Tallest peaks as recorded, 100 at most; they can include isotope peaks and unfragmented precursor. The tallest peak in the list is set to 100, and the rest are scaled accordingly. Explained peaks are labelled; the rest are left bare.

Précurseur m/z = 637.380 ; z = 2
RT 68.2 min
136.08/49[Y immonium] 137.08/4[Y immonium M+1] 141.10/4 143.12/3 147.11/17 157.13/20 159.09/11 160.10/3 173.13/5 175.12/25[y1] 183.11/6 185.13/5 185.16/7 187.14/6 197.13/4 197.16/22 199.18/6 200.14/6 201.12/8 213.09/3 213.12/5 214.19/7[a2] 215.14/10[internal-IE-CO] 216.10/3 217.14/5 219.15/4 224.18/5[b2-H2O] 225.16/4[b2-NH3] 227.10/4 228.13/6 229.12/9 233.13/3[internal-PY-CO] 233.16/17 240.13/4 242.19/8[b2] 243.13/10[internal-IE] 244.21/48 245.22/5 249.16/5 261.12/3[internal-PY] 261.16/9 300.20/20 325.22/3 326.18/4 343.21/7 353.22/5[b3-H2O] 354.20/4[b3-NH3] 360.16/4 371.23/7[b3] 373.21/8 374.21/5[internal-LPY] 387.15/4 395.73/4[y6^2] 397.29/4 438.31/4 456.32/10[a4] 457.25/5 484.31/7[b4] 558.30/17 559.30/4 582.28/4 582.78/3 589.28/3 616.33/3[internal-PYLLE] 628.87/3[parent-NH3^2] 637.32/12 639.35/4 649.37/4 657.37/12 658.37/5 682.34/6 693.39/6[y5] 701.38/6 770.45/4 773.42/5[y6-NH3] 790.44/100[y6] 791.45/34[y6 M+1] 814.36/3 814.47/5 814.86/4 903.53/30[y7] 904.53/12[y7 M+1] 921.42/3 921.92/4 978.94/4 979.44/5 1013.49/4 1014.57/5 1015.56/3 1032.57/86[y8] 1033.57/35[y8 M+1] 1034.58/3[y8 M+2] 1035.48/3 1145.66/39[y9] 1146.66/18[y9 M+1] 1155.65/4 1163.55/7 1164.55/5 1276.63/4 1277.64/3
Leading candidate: KIELPYLLER (99%)
Formula: C60H100N14O16
Calculated monoisotopic mass: 1272.7442 Da
Backbone bonds with an ion: 6 of 9
Organism: Entamoeba histolytica
Residues the ladder does not order: Y6-E9

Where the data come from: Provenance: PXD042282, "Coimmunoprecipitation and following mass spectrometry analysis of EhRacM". Organism: Entamoeba histolytica HM-1:IMSS. Sample conditions: strain: HM-1:IMSS; material: trophozoites; genotype: empty vector (pEhEx-HA mock); treatment: DSP crosslinking; medium: BIS medium; extract: anti-HA co-immunoprecipitation eluate. The peptides come from proteins digested with trypsin. Acquisition instrument: Orbitrap Fusion Lumos.